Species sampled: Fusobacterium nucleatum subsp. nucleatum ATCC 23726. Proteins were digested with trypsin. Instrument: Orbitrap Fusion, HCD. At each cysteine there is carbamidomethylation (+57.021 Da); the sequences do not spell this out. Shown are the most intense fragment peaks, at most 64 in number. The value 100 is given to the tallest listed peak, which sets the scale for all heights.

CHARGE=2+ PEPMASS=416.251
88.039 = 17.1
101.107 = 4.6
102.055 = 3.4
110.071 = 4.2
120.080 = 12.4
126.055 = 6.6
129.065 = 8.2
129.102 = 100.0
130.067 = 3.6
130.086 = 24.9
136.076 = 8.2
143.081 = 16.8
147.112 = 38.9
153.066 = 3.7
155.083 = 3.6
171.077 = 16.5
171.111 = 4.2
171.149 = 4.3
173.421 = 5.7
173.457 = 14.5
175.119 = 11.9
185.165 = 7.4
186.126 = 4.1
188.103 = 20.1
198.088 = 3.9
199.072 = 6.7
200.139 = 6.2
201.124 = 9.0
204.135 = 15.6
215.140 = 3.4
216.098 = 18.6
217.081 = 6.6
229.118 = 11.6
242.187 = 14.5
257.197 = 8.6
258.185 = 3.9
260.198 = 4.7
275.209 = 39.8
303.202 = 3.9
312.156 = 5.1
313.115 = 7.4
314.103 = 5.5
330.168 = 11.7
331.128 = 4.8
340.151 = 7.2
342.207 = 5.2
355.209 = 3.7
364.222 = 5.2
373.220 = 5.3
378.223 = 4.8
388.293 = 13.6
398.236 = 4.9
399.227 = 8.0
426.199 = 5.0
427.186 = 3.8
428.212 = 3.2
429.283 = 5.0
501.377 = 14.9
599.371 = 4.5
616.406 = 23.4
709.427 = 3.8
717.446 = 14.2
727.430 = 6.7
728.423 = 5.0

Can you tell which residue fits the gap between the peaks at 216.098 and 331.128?
A gap of 115.030 fits aspartate (D), residue mass 115.027.

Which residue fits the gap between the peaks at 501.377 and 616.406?
The difference is 115.029, which corresponds to aspartate (D), residue mass 115.027.

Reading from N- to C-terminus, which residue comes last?
Lysine (K)

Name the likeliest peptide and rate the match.
1. NTDLIKK [98%]

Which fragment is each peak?
- y1, 147.112
- y2, 275.209
- y3, 388.293
- y4, 501.377
- y5, 616.406
- y6, 717.446
- b2, 216.098
- b3, 331.128
- y1-18, 129.102
- y1-17, 130.086
- y2-18, 257.197
- y2-17, 258.185
- y5-17, 599.371
- b2-18, 198.088
- b2-17, 199.072
- b3-18, 313.115
- b3-17, 314.103
- b4-18, 426.199
- b4-17, 427.186
- a2, 188.103
- internal TDL-18, 312.156
- internal TDL, 330.168
- imm(D), 88.039
- imm(K), 101.107

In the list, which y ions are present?
y1, y2, y3, y4, y5 and y6.

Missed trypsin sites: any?
Count: 1. Location: after K6.